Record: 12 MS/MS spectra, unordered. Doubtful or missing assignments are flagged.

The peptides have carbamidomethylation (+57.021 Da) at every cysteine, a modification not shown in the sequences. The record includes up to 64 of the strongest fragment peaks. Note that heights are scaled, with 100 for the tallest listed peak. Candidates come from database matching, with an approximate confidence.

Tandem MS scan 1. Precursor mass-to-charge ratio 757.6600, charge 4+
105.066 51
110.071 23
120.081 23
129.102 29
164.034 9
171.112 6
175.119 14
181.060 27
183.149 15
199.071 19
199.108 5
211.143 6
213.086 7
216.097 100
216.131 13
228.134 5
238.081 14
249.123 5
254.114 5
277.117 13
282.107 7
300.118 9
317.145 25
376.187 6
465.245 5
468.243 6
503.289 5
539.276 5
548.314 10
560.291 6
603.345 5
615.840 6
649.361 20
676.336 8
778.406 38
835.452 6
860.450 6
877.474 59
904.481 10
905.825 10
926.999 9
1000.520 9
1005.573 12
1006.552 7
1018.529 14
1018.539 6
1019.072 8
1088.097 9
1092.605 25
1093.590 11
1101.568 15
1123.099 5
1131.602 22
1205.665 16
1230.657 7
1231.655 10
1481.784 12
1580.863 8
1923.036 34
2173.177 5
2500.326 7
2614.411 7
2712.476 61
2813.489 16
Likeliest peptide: SQTPIEQAHIASAIVFELSKVETPYIR
P(correct): 0.99
PTMs: none | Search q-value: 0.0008 | Order not fixed by the main ion series: S1-Q2, I5-A8, H9-I10, A11-I14, F16-E17, P24-I26
Fragment annotation:
| m/z | ion |
|---|---|
| 110.071 | immonium H |
| 120.081 | immonium F |
| 171.112 | internal TP-CO |
| 175.119 | y1 |
| 183.149 | internal PI-CO |
| 199.071 | b2-NH3 |
| 199.108 | internal TP |
| 211.143 | internal PI |
| 216.097 | b2 |
| 249.123 | internal FE-CO |
| 277.117 | internal FE |
| 300.118 | b3-NH3 |
| 317.145 | b3 |
| 376.187 | internal VFE |
| 468.243 | internal PIEQ |
| 503.289 | y8²⁺ |
| 548.314 | y4 |
| 603.345 | y10²⁺ |
| 649.361 | y5 |
| 676.336 | internal PIEQAH |
| 778.406 | y6 |
| 860.450 | y7-NH3 |
| 877.474 | y7 |
| 904.481 | y24³⁺ |
| 1005.573 | y8 |
| 1092.605 | y9 |
| 1205.665 | y10 |
| 1231.655 | b23-H2O²⁺ |
| 1481.784 | y12 |
| 1580.863 | y13 |
| 1923.036 | y17 |
| 2173.177 | y19 |
| 2614.411 | y23 |

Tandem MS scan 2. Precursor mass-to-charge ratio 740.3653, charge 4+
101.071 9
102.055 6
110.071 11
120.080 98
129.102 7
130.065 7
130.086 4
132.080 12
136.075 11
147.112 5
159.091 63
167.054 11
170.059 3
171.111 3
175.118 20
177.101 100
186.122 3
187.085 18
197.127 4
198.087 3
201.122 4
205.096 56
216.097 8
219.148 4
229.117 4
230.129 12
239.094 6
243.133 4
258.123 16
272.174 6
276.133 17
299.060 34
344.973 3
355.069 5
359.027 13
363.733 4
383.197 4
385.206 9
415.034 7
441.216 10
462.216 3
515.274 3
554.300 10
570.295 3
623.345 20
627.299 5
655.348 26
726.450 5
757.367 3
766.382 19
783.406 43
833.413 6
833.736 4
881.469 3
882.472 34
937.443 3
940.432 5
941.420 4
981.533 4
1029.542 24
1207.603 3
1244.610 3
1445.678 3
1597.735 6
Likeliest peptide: GFAWLDTGTHDSLIEASQFVQTIEHR
P(correct): 0.45
Other possibilities: GFAWLDTGTHDSLLEASQFVQTIEHR - 0.45
Fragment annotation for the leading candidate:
| m/z | ion |
|---|---|
| 101.071 | immonium Q |
| 102.055 | immonium E |
| 110.071 | immonium H |
| 120.080 | immonium F |
| 159.091 | immonium W |
| 175.118 | y1 |
| 177.101 | a2 |
| 187.085 | b2-H2O |
| 198.087 | internal SQ-H2O |
| 201.122 | internal SL |
| 205.096 | b2 |
| 216.097 | internal SQ |
| 229.117 | internal LD |
| 243.133 | internal IE |
| 258.123 | b3-H2O |
| 276.133 | b3 |
| 383.197 | y6-H2O²⁺ |
| 441.216 | y3 |
| 462.216 | b4 |
| 515.274 | y8²⁺ |
| 554.300 | y4 |
| 570.295 | y9-H2O²⁺ |
| 655.348 | y5 |
| 766.382 | y6-NH3 |
| 783.406 | y6 |
| 882.472 | y7 |
| 1029.542 | y8 |

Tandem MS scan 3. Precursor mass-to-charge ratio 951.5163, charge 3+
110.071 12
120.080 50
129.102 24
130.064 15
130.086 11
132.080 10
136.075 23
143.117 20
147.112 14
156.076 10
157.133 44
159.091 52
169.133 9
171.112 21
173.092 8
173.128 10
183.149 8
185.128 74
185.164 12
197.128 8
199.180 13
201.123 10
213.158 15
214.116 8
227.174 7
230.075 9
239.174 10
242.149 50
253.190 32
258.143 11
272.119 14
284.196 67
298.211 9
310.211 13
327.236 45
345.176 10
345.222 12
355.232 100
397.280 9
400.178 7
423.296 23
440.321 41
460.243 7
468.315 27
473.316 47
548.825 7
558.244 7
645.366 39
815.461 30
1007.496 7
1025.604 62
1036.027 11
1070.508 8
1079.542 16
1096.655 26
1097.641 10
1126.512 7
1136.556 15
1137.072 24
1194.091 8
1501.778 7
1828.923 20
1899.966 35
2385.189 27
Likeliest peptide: IALGLIDSGIAGGVDTTSDAPLGIGDGLRK
P(correct): 0.90
PTMs: none | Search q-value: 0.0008 | Order not fixed by the main ion series: I1-A2, I6-I10, G12-D19, P21-I24, G25-D26, G27-R29
Fragment annotation:
| m/z | ion |
|---|---|
| 129.102 | y1-H2O |
| 130.086 | y1-NH3 |
| 143.117 | internal LG-CO |
| 147.112 | y1 |
| 157.133 | a2 |
| 171.112 | internal LG |
| 185.128 | b2 |
| 199.180 | internal LI-CO |
| 214.116 | internal GGV |
| 227.174 | internal LI |
| 230.075 | internal GDG |
| 242.149 | internal ALG |
| 258.143 | internal SGI |
| 284.196 | internal LGL |
| 298.211 | b3 |
| 327.236 | a4 |
| 355.232 | b4 |
| 397.280 | internal LGLI |
| 440.321 | a5 |
| 468.315 | b5 |
| 473.316 | y4 |
| 548.825 | y11²⁺ |
| 645.366 | y6 |
| 1025.604 | y10 |
| 1828.923 | y19 |
| 1899.966 | y20 |

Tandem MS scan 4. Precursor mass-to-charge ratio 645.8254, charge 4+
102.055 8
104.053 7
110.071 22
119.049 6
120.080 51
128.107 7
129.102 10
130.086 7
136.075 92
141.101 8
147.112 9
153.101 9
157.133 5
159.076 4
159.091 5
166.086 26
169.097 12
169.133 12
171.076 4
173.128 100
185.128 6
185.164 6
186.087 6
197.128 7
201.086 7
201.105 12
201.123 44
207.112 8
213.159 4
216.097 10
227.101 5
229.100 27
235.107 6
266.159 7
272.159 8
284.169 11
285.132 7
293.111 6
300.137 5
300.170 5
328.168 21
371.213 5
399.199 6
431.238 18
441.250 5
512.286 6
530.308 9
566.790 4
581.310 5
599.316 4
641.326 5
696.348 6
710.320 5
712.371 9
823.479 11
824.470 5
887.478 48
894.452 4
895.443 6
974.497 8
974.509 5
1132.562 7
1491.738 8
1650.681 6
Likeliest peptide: SIAPMVLAEYANTSSASPM[Oxidation]IVFHK
P(correct): 0.90
PTMs: oxidation on M19 | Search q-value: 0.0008 | Order not fixed by the main ion series: S1-I2, P4-V6, L7-S14, S15-A16, P18-I20
Fragment annotation:
| m/z | ion |
|---|---|
| 102.055 | immonium E |
| 104.053 | immonium M |
| 110.071 | immonium H |
| 120.080 | immonium F |
| 129.102 | y1-H2O |
| 130.086 | y1-NH3 |
| 136.075 | immonium Y |
| 141.101 | internal AP-CO |
| 147.112 | y1 |
| 157.133 | internal IA-CO |
| 159.076 | internal SA |
| 169.097 | internal AP |
| 173.128 | a2 |
| 185.128 | internal IA |
| 185.164 | internal VL-CO |
| 186.087 | internal AN |
| 201.086 | internal AE |
| 201.105 | internal PM-CO |
| 201.123 | b2 |
| 207.112 | internal YA-CO |
| 213.159 | internal VL |
| 216.097 | internal NT |
| 229.100 | internal PM |
| 235.107 | internal YA |
| 266.159 | y2-H2O |
| 272.159 | b3 |
| 284.169 | y2 |
| 285.132 | internal FH |
| 293.111 | internal EY |
| 300.137 | internal APM |
| 328.168 | internal PMV |
| 431.238 | y3 |
| 441.250 | internal PMVL |
| 512.286 | internal PMVLA |
| 530.308 | y4 |
| 566.790 | y10²⁺ |
| 581.310 | b6-H2O |
| 599.316 | b6 |
| 641.326 | p-H2O⁴⁺ |
| 823.479 | y7-CH4SO |
| 887.478 | y7 |
| 974.509 | y8 |

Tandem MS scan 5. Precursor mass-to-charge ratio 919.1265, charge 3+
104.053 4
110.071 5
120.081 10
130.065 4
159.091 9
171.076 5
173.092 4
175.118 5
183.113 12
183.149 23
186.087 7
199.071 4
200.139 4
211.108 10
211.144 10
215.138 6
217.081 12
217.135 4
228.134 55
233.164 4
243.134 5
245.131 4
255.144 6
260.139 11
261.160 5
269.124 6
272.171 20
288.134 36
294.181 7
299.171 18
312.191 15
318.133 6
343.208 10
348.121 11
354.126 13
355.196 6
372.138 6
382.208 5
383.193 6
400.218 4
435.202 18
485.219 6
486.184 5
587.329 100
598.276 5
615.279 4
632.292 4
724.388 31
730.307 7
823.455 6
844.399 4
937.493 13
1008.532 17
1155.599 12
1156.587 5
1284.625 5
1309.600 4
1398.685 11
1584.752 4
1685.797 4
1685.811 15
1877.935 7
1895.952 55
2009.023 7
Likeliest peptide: LNATSEMLPITWNEFANVHPFAPR
P(correct): 0.99
PTMs: none | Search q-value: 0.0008 | Order not fixed by the main ion series: L1-N2, S5-M7, P9-I10, N13-E14, P20-F21
Fragment annotation:
| m/z | ion |
|---|---|
| 104.053 | immonium M |
| 110.071 | immonium H |
| 120.081 | immonium F |
| 159.091 | immonium W |
| 173.092 | internal AT |
| 175.118 | y1 |
| 183.149 | internal LP-CO |
| 186.087 | internal NA |
| 199.071 | internal SE-H2O |
| 200.139 | a2 |
| 211.108 | b2-NH3 |
| 211.144 | internal LP |
| 215.138 | internal IT |
| 217.081 | internal SE |
| 217.135 | internal ML-CO |
| 228.134 | b2 |
| 245.131 | internal ML |
| 255.144 | y2-NH3 |
| 260.139 | internal TW-CO |
| 272.171 | y2 |
| 288.134 | internal TW |
| 294.181 | internal PIT-H2O |
| 299.171 | b3 |
| 312.191 | internal PIT |
| 343.208 | y3 |
| 348.121 | internal SEM |
| 382.208 | b4-H2O |
| 383.193 | b4-NH3 |
| 400.218 | b4 |
| 587.329 | y5 |
| 598.276 | b6-H2O |
| 724.388 | y6 |
| 730.307 | b7-NH3 |
| 823.455 | y7 |
| 937.493 | y8 |
| 1008.532 | y9 |
| 1155.599 | y10 |
| 1398.685 | y12 |
| 1584.752 | y13 |
| 1685.811 | y14 |
| 1877.935 | y16-H2O |
| 1895.952 | y16 |
| 2009.023 | y17 |

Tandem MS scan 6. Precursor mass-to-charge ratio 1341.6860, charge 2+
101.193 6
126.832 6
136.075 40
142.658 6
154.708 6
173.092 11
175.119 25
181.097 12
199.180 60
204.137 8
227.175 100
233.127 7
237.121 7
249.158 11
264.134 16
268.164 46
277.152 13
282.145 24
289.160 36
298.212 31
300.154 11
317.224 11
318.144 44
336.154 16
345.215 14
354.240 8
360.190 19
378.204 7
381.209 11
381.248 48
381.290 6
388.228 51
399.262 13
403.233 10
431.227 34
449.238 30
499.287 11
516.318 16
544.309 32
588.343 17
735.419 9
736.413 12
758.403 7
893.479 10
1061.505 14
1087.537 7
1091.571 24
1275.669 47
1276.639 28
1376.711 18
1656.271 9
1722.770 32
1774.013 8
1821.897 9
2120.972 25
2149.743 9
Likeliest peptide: LIATYPTTVGSSDTPSPTGTFSIVNR
P(correct): 0.99
PTMs: none | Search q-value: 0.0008 | Order not fixed by the main ion series: Y5-T8, V9-D13, P15-S16, P17-T18, G19-T20, S22-I23
Fragment annotation:
| m/z | ion |
|---|---|
| 136.075 | immonium Y |
| 173.092 | internal AT |
| 175.119 | y1 |
| 199.180 | a2 |
| 227.175 | b2 |
| 264.134 | internal PSP-H2O |
| 282.145 | internal PSP |
| 289.160 | y2 |
| 298.212 | b3 |
| 300.154 | internal PTT |
| 318.144 | internal ATY-H2O |
| 336.154 | internal ATY |
| 381.248 | b4-H2O |
| 388.228 | y3 |
| 399.262 | b4 |
| 449.238 | internal IATY |
| 544.309 | b5-H2O |
| 588.343 | y5 |
| 735.419 | y6 |
| 893.479 | y8 |
| 1091.571 | y10 |
| 1275.669 | y12 |
| 1276.639 | y25-NH3²⁺ |
| 1376.711 | y13 |
| 1821.897 | y18 |

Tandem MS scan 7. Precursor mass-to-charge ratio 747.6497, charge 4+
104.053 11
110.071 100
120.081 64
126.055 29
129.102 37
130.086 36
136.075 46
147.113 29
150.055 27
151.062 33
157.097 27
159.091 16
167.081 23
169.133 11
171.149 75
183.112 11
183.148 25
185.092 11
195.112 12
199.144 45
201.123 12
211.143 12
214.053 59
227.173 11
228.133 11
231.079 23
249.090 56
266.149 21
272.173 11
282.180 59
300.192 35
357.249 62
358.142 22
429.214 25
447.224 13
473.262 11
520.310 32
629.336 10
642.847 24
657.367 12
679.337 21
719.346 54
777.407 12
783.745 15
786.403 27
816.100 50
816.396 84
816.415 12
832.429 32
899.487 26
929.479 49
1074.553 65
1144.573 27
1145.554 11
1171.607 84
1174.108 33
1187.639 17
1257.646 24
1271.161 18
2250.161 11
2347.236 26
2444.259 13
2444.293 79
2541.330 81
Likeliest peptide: VVTM[Oxidation]PPPSSGGVHLIEILNMLEHYPIK
P(correct): 0.99
PTMs: oxidation on M4 | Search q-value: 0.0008 | Order not fixed by the main ion series: S8-I17, N19-M20, P25-I26
Fragment annotation:
| m/z | ion |
|---|---|
| 104.053 | immonium M |
| 110.071 | immonium H |
| 129.102 | y1-H2O |
| 130.086 | y1-NH3 |
| 136.075 | immonium Y |
| 147.113 | y1 |
| 157.097 | internal GV |
| 167.081 | internal PS-H2O |
| 171.149 | a2 |
| 183.112 | internal VT-H2O |
| 183.148 | internal PI-CO |
| 185.092 | internal PS |
| 195.112 | internal PP |
| 199.144 | b2 |
| 201.123 | internal VT |
| 211.143 | internal PI |
| 227.173 | internal LI |
| 228.133 | internal LN |
| 231.079 | internal TM[Oxidation]-H2O |
| 249.090 | internal TM[Oxidation] |
| 282.180 | b3-H2O |
| 300.192 | b3 |
| 357.249 | y3 |
| 429.214 | b4-H2O |
| 447.224 | b4 |
| 520.310 | y4 |
| 629.336 | y10²⁺ |
| 657.367 | y5 |
| 679.337 | b14-H2O²⁺ |
| 786.403 | y6 |
| 899.487 | y7 |
| 1144.573 | y9 |
| 1174.108 | y21²⁺ |
| 1257.646 | y10 |
| 1271.161 | y23²⁺ |
| 2250.161 | y20 |
| 2347.236 | y21 |
| 2444.293 | y22 |
| 2541.330 | y23 |

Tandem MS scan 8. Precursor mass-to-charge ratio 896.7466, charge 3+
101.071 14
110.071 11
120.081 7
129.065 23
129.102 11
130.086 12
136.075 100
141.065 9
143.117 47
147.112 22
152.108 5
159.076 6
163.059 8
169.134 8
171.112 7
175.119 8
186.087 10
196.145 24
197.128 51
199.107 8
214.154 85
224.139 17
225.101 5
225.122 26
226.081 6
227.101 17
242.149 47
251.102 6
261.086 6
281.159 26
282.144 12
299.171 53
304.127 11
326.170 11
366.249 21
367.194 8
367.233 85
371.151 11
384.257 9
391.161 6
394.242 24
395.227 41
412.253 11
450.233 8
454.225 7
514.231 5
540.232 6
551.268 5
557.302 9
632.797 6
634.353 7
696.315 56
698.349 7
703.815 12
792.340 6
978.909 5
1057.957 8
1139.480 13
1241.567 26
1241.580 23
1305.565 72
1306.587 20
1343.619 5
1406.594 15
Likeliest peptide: QLGIYSASGQNYTPEDHEALM[Oxidation]GYK
P(correct): 0.90
PTMs: oxidation on M21 | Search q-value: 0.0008 | Order not fixed by the main ion series: Q1-L2, Y5-Y12, P14-E18, A19-L20, G22-Y23
Fragment annotation:
| m/z | ion |
|---|---|
| 101.071 | a1 |
| 110.071 | immonium H |
| 129.102 | y1-H2O |
| 130.086 | y1-NH3 |
| 136.075 | immonium Y |
| 141.065 | internal SA-H2O |
| 143.117 | internal LG-CO |
| 147.112 | y1 |
| 159.076 | internal SA |
| 171.112 | internal LG |
| 186.087 | internal GQ |
| 199.107 | internal TP |
| 214.154 | a2 |
| 224.139 | b2-H2O |
| 225.122 | b2-NH3 |
| 227.101 | internal PE |
| 242.149 | b2 |
| 251.102 | internal YS |
| 281.159 | b3-H2O |
| 282.144 | b3-NH3 |
| 299.171 | b3 |
| 367.194 | y3 |
| 384.257 | a4 |
| 394.242 | b4-H2O |
| 395.227 | b4-NH3 |
| 412.253 | b4 |
| 450.233 | y4-CH4SO |
| 514.231 | y4 |
| 557.302 | b5-H2O |
| 634.353 | y6-CH4SO |
| 698.349 | y6 |
| 703.815 | y12²⁺ |
| 1241.567 | y11-CH4SO |
| 1305.565 | y11 |

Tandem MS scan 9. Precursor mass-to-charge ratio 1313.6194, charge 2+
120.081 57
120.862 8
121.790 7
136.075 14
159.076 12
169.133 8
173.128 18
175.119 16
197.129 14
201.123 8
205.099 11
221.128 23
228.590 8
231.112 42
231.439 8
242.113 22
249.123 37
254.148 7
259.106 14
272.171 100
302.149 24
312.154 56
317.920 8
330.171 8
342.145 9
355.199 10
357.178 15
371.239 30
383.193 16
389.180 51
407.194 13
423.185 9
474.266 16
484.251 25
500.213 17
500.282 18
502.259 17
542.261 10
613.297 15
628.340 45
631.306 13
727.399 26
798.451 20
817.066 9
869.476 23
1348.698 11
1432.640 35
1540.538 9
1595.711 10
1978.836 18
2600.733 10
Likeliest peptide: FTASIEPVDAYGEFDDAAVQEVPR
P(correct): 0.90
PTMs: none | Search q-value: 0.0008 | Order not fixed by the main ion series: F1-T2, A3-S4, I5-D16, A18-V19
Fragment annotation:
| m/z | ion |
|---|---|
| 120.081 | immonium F |
| 136.075 | immonium Y |
| 159.076 | internal AS |
| 169.133 | internal PV-CO |
| 173.128 | internal SI-CO |
| 175.119 | y1 |
| 197.129 | internal PV |
| 201.123 | internal SI |
| 221.128 | a2 |
| 231.112 | b2-H2O |
| 249.123 | b2 |
| 272.171 | y2 |
| 302.149 | b3-H2O |
| 312.154 | internal PVD |
| 357.178 | internal VQE |
| 371.239 | y3 |
| 383.193 | internal PVDA |
| 389.180 | b4-H2O |
| 407.194 | b4 |
| 500.282 | y4 |
| 502.259 | b5-H2O |
| 628.340 | y5 |
| 631.306 | b6-H2O |
| 798.451 | y7 |
| 869.476 | y8 |

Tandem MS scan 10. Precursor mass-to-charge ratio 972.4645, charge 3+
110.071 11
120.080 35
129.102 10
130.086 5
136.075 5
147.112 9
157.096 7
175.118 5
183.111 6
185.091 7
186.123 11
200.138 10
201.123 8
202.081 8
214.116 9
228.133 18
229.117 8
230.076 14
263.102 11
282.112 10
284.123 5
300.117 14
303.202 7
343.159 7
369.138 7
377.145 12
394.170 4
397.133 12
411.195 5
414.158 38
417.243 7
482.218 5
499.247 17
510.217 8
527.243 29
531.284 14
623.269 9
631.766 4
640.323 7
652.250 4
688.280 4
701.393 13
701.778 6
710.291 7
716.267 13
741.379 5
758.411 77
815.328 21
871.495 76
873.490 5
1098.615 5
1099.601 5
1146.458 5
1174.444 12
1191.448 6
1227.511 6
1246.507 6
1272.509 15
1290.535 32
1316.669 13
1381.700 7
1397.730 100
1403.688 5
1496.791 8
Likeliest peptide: GSHTGEM[Oxidation]VFDNVEVPSDNILGGLNNGVK
P(correct): 0.90
PTMs: oxidation on M7 | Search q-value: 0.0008 | Order not fixed by the main ion series: G1-M7, F9-V12, P15-D17, N18-I19, G22-L23, G26-V27
Fragment annotation:
| m/z | ion |
|---|---|
| 110.071 | immonium H |
| 120.080 | immonium F |
| 129.102 | y1-H2O |
| 130.086 | y1-NH3 |
| 147.112 | y1 |
| 157.096 | internal GV |
| 185.091 | internal PS |
| 186.123 | internal NV-CO |
| 200.138 | internal NI-CO |
| 201.123 | internal VE-CO |
| 202.081 | internal DN-CO |
| 214.116 | internal NV |
| 228.133 | internal NI |
| 229.117 | internal VE |
| 230.076 | internal DN |
| 263.102 | internal FD |
| 300.117 | internal PSD |
| 303.202 | y3 |
| 343.159 | internal NVE |
| 377.145 | internal FDN |
| 414.158 | internal PSDN |
| 417.243 | y4 |
| 527.243 | internal PSDNI |
| 531.284 | y5 |
| 640.323 | internal PSDNIL |
| 701.393 | y7 |
| 701.778 | b13-NH3²⁺ |
| 710.291 | b13²⁺ |
| 716.267 | b7 |
| 741.379 | y8-NH3 |
| 758.411 | y8 |
| 815.328 | b8 |
| 871.495 | y9 |
| 1098.615 | y11 |
| 1174.444 | b11-NH3 |
| 1272.509 | b12-H2O |
| 1290.535 | b12 |
| 1397.730 | y14 |
| 1496.791 | y15 |

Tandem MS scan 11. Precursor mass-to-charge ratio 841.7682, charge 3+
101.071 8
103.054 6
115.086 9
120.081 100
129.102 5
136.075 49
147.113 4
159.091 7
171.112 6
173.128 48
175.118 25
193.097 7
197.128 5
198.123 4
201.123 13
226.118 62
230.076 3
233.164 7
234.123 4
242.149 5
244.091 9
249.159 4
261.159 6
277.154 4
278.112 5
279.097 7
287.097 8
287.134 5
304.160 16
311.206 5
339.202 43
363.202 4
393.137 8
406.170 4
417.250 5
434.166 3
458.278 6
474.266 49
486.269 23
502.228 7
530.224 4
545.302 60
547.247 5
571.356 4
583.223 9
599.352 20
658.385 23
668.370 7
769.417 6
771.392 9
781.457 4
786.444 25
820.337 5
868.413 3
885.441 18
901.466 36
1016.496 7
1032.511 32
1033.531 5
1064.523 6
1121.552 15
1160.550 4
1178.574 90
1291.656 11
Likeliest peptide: TVPQIFIGDNFIGGYDQLAGLER
P(correct): 0.99
PTMs: none | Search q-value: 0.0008 | Order not fixed by the main ion series: T1-V2, P3-F11, G20-L21
Fragment annotation:
| m/z | ion |
|---|---|
| 101.071 | immonium Q |
| 120.081 | immonium F |
| 136.075 | immonium Y |
| 171.112 | internal IG |
| 173.128 | a2 |
| 175.118 | y1 |
| 197.128 | internal VP |
| 198.123 | internal PQ-CO |
| 201.123 | b2 |
| 226.118 | internal PQ |
| 230.076 | internal DN |
| 233.164 | internal IF-CO |
| 242.149 | internal QI |
| 244.091 | internal DQ |
| 261.159 | internal IF |
| 278.112 | internal GGY |
| 279.097 | internal YD |
| 287.097 | internal GDN |
| 287.134 | y2-NH3 |
| 304.160 | y2 |
| 339.202 | internal PQI |
| 393.137 | internal GGYD |
| 434.166 | internal GDNF |
| 474.266 | y4 |
| 486.269 | internal PQIF |
| 545.302 | y5 |
| 599.352 | internal PQIFI |
| 658.385 | y6 |
| 668.370 | b6-H2O |
| 769.417 | y7-NH3 |
| 781.457 | b7-H2O |
| 786.444 | y7 |
| 901.466 | y8 |
| 1064.523 | y9 |
| 1121.552 | y10 |
| 1178.574 | y11 |
| 1291.656 | y12 |

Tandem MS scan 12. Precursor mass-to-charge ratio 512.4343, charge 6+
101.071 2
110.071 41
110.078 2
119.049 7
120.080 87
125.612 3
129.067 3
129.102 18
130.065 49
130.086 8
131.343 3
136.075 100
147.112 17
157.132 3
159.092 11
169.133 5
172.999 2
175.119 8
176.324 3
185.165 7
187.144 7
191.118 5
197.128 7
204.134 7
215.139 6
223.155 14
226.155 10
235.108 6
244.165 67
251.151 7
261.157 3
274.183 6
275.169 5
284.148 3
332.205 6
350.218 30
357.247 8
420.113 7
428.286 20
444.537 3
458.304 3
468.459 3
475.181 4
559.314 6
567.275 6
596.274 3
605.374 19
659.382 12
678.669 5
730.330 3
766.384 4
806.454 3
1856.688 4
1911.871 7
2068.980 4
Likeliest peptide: LVHIAAFDTAFHYHRPEIWSSYALPK
P(correct): 0.60
Fragment annotation:
| m/z | ion |
|---|---|
| 110.071 | immonium H |
| 120.080 | immonium F |
| 129.102 | y1-H2O |
| 130.086 | y1-NH3 |
| 136.075 | immonium Y |
| 147.112 | y1 |
| 159.092 | immonium W |
| 185.165 | a2 |
| 223.155 | internal HI-CO |
| 226.155 | y2-H2O |
| 235.108 | internal YA |
| 244.165 | y2 |
| 251.151 | internal HI |
| 332.205 | b3-H2O |
| 350.218 | b3 |
| 357.247 | y3 |
| 428.286 | y4 |
| 605.374 | b6 |

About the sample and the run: Digestion: trypsin. The measurements were made on Q Exactive. Fragments with a clear isotope pattern were recalculated as singly charged ions.